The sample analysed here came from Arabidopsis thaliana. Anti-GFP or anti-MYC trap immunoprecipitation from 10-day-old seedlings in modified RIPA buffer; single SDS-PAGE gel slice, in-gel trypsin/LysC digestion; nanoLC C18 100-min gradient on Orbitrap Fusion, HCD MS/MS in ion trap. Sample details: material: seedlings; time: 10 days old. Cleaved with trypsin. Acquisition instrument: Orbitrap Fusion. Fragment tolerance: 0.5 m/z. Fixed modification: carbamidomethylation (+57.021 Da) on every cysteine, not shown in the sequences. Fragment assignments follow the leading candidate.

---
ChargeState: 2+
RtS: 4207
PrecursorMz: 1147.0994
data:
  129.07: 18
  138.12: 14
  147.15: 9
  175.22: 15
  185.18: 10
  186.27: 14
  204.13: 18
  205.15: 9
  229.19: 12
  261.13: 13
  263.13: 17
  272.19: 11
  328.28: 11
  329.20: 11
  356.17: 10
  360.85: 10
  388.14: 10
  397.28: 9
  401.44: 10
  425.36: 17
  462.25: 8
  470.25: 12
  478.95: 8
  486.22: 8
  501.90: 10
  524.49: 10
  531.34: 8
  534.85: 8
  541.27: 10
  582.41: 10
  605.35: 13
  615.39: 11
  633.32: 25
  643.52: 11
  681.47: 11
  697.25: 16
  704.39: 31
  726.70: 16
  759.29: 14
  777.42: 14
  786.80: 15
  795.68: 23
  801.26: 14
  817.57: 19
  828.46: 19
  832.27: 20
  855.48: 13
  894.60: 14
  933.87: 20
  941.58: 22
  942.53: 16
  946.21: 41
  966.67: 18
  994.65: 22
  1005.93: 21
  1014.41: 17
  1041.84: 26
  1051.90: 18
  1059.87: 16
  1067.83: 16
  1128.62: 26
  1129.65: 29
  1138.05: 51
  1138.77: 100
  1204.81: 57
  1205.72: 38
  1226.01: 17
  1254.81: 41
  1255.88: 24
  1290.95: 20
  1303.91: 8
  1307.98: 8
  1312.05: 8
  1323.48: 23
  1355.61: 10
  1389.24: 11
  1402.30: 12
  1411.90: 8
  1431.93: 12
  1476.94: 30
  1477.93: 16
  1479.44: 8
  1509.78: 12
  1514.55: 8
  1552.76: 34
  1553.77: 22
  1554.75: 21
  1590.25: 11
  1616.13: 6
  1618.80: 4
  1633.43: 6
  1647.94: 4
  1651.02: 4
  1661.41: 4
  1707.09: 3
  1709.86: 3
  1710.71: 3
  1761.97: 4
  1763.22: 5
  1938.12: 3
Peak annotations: 175.22 -> y1 +R | 425.36 -> y3 +YS | 524.49 -> y4 +V | 994.65 -> y9 | 1204.81 -> y11 +PL | 1476.94 -> y14 +GSK | 795.68 -> y15++ +I | 1938.12 -> y18 +NYA | 356.17 -> b3 +(ac)-NAQ | 470.25 -> b4 +N | 633.32 -> b5 +Y | 704.39 -> b6 +A | 817.57 -> b7 +I | 615.39 -> b5-H2O | 129.07 -> a1 | 328.28 -> a3 | 605.35 -> a5 | 1138.05 -> precursor-H2O++ | 1205.72 -> y11 isotope | 1477.93 -> y14 isotope
Putative peptide: (ac)-NAQNYAIGSKPLTAALNVYSR (0.85)
Modifications: acetylation on the N-terminus | Formula: C101H161N29O32 | Calculated mass: 2292.1862 Da | Bond coverage: 10 of 20 | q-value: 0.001 | Observed mass: 2292.184 Da | Order taken from the database: N1-Q3, G8-K10, P11-L12, T13-N17, Y19-S20